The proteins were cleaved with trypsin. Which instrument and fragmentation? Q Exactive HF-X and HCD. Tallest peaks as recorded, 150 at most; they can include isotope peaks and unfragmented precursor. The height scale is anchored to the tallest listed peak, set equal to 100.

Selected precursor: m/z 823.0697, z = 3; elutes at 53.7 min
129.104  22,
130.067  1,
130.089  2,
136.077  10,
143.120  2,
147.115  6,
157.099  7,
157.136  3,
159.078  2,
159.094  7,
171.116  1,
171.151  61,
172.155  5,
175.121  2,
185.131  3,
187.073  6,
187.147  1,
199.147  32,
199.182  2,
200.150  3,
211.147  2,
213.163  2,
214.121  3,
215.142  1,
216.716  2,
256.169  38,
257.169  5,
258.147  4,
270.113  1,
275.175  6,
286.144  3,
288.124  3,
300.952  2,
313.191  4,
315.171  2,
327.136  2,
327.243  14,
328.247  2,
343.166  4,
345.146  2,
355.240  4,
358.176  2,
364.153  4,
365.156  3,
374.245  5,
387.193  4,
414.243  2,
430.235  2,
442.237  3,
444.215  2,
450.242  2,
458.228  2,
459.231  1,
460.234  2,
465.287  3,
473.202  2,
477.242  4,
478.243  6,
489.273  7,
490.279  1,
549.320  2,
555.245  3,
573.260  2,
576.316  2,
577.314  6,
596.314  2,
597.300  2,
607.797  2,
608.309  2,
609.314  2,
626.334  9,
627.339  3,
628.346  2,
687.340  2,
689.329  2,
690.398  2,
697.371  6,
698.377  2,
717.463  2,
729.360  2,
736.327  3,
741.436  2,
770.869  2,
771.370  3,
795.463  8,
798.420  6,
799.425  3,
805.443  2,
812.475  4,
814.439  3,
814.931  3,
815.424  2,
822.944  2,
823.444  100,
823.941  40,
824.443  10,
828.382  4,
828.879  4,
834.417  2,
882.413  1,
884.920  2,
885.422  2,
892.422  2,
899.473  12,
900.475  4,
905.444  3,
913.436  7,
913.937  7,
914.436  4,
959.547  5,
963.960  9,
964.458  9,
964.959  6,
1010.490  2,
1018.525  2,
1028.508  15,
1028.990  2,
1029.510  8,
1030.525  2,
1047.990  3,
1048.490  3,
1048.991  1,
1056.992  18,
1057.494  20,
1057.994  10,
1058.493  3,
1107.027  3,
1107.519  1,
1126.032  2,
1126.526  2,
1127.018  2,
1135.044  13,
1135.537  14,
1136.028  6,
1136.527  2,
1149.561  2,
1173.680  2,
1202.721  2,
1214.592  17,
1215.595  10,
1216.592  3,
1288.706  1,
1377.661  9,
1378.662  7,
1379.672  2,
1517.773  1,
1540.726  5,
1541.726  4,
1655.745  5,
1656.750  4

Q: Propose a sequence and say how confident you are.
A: VVGVGETGLDYYWETTAHDVQK - 0.90

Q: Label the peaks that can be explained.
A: y1 (147.12); y2 (275.18); y3 (374.25); y4 (489.27); y5 (626.33); y6 (697.37); y7 (798.42); y8 (899.47); y8++ (450.24); y9 (1028.51); y10 (1214.59); y10++ (607.80); y11 (1377.66); y11++ (689.33); y12 (1540.73); y12++ (770.87); y13 (1655.75); y13++ (828.38); y14++ (884.92); y15++ (913.44); y16++ (963.96); y18++ (1056.99); y20++ (1135.04); b2 (199.15); b3 (256.17); b4 (355.24); y1-H2O (129.10); y1-NH3 (130.09); y2-NH3 (258.15); y18-H2O++ (1047.99); y20-H2O++ (1126.03); a2 (171.15); a4 (327.24); internal GL-CO (143.12); internal VG (157.10); internal TG (159.08); internal GL (171.12); internal GE (187.07); internal GVG (214.12); internal GET-H2O (270.11); internal VGE (286.14); internal GET (288.12); internal VGVG (313.19); internal YY (327.14); internal DVQ (343.17); internal GETG (345.15); internal VGET (387.19); Imm-Y (136.08); Imm-W (159.09); a2 13C (172.16); b2 13C (200.15); b3 13C (257.17); a4 13C (328.25); y4 13C (490.28); y5 13C (627.34); y6 13C (698.38); y12++ 13C (771.37); y7 13C (799.43); y13++ 13C (828.88); y14++ 13C (885.42); y8 13C (900.48); y15++ 13C (913.94); y15++ 13C2 (914.44); y16++ 13C (964.46); y16++ 13C2 (964.96); y9 13C (1029.51); y18-H2O++ 13C (1048.49); y18-H2O++ 13C2 (1048.99); y18++ 13C (1057.49); y18++ 13C2 (1057.99); y18++ 13C3 (1058.49); y20-H2O++ 13C (1126.53); y20-H2O++ 13C2 (1127.02); y20++ 13C (1135.54); y10 13C (1215.60); y10 13C2 (1216.59); y11 13C (1378.66); y11 13C2 (1379.67); y12 13C (1541.73); y13 13C (1656.75)

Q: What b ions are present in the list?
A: b2, b3 and b4.